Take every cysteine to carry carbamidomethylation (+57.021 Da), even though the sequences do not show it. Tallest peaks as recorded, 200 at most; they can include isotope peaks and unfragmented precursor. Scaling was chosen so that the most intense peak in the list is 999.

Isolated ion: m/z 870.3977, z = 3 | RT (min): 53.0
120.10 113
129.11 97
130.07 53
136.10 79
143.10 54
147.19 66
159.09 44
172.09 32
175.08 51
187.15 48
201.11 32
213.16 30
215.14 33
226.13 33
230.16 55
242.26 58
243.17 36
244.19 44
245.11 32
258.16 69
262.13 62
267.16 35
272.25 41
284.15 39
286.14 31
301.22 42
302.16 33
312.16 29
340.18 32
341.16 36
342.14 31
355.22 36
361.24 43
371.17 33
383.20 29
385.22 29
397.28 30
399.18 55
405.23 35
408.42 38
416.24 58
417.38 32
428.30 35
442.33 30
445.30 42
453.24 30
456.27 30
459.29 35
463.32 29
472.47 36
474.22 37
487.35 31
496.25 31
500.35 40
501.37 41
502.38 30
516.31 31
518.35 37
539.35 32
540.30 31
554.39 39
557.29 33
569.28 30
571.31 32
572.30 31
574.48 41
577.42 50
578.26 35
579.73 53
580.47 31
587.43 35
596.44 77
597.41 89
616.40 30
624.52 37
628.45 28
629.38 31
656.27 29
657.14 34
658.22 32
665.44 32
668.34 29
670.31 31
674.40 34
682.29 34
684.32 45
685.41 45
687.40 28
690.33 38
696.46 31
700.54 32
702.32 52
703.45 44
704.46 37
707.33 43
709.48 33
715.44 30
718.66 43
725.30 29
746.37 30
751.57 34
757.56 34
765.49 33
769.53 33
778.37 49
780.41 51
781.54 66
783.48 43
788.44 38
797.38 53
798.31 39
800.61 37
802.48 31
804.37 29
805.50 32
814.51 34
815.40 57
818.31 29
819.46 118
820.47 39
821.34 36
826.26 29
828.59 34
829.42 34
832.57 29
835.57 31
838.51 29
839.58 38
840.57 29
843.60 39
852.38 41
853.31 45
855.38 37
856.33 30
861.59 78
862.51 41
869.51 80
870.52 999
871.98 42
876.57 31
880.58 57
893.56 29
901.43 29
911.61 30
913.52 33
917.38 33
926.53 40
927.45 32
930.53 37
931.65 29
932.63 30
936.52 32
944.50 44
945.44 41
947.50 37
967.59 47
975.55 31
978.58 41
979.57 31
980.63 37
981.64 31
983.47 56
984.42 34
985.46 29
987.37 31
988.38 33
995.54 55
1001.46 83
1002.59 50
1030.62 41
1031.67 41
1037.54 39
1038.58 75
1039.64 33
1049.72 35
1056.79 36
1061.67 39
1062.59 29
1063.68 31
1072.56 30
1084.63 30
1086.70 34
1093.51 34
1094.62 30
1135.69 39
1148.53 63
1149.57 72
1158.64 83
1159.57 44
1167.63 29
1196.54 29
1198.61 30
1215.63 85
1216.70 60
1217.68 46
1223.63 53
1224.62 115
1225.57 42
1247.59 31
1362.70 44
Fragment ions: [(147.19, "y1 +K"), (262.13, "y2 +D"), (361.24, "y3 +V"), (819.46, "y7"), (947.50, "y8 +Q"), (1061.67, "y9 +N"), (1158.64, "y10 +P"), (1215.63, "y11 +G"), (1362.70, "y12 +F"), (267.16, "b2 +EH"), (213.16, "b4 2+ +TG"), (539.35, "b5 +N"), (702.32, "b6 +Y"), (815.40, "b7 +L"), (408.42, "b7 2+"), (944.50, "b8 +E"), (1001.46, "b9 +G"), (501.37, "b9 2+"), (1148.53, "b10 +M[Oxidation]"), (1247.59, "b11 +V"), (624.52, "b11 2+"), (129.11, "y1-H2O"), (571.31, "y5-H2O"), (340.18, "a3"), (397.28, "a4"), (120.10, "imm(F)"), (136.10, "imm(Y)"), (820.47, "y7 isotope"), (1002.59, "b9 isotope"), (1062.59, "y9 isotope"), (1159.57, "y10 isotope"), (1216.70, "y11 isotope")]
Ranked matches:
#1 EHTGNYLEGM[Oxidation]VFGPNQTEDLVDK 0.99
Modified residues: oxidation on M10; Monoisotopic mass: 2608.1751 Da; Share of listed intensity explained: 19%; Cleavages seen: 17 of 22; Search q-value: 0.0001

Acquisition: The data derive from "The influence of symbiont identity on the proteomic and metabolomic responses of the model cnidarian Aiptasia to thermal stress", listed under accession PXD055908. The biological material was derived from Exaiptasia diaphana. Digestion: trypsin. Data were collected with HCD fragmentation on Orbitrap Fusion Lumos. The fragment scans are low resolution (about ±0.5 m/z).